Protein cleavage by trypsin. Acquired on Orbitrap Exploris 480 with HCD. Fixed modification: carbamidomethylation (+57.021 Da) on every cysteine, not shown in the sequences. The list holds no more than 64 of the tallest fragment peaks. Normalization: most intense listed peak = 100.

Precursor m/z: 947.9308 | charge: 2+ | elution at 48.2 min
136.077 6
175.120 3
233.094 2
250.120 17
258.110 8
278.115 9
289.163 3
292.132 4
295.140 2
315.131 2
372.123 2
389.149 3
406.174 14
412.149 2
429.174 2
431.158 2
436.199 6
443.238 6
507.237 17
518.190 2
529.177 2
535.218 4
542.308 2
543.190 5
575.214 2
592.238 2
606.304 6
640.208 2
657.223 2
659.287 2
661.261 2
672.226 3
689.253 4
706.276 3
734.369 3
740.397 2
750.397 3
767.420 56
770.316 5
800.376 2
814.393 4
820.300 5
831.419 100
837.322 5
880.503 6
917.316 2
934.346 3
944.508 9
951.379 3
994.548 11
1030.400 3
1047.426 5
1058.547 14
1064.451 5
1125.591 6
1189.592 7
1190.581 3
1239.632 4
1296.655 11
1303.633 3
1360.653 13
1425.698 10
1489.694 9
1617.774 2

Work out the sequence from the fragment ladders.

The precursor ion at m/z 947.9308 carries charge 2+, so its neutral mass is 1893.847 Da.

y-ion series, C-terminus onward, starting at 19.018 (water plus a proton):
y1 175.120: +156.102 = R
y2 289.163: +114.043 = N
y3 436.199: +147.036 = M(+15.99)
y4 507.237: +71.038 = A
y5 606.304: +99.067 = V
y6 734.369: +128.065 = Q
y7 831.419: +97.050 = P
y8 944.508: +113.089 = L/I
y9 1058.547: +114.039 = N
y10 1189.592: +131.045 = M
y11 1303.633: +114.041 = N
y12 1360.653: +57.020 = G
y13 1489.694: +129.041 = E
Last y ion to whole peptide (MH+): 405.16 = an unread stretch

b ions in order from the N-terminus, measured from a proton (1.007):
b2 278.115: +277.108 = tentatively N + Y, order unknown
b3 406.174: +128.059 = Q
b4 535.218: +129.044 = E
b5 592.238: +57.020 = G
b6 706.276: +114.038 = N
b7 837.322: +131.046 = M
b9 1064.451: +227.129 = tentatively A + R, or L/I + N, or Q + V, order unknown

Result: <277.108>QEGNMNLPQVAM(+15.99)NR, incomplete where a mass is shown. Leu and Ile weigh the same, so both are written L.

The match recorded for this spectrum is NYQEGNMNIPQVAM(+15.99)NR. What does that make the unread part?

277.108 Da is NY, whose residues add up to 277.106.
The peptide's calculated mass is 1893.846 Da.

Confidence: 99%
Peak labels:
  831.42 y7
  767.42 y7-CH4SO
  250.12 a2
  507.24 y4
  406.17 b3
  1058.55 y9
  1360.65 y12
  994.55 y9-CH4SO
  1296.66 y12-CH4SO
  1425.70 y13-CH4SO
  944.51 y8
  1489.69 y13
  278.12 b2
  258.11 internal QE
  1189.59 y10
  1125.59 y10-CH4SO
  606.30 y5
  880.50 y8-CH4SO
  443.24 y4-CH4SO
  436.20 y3
  136.08 immonium Y
  1064.45 b9
  837.32 b7
  820.30 b7-NH3
  1047.43 b9-NH3
  814.39 y7-NH3
  535.22 b4
  689.25 b6-NH3
  292.13 internal YQ
  1239.63 y11-CH4SO
  1303.63 y11
  389.15 b3-NH3
  934.35 b8-NH3
  175.12 y1
  706.28 b6
  289.16 y2
  734.37 y6
  429.17 internal QEGN
  518.19 b4-NH3
  315.13 internal QEG
  575.21 b5-NH3
  800.38 y14-H2O++
  542.31 y5-CH4SO
  592.24 b5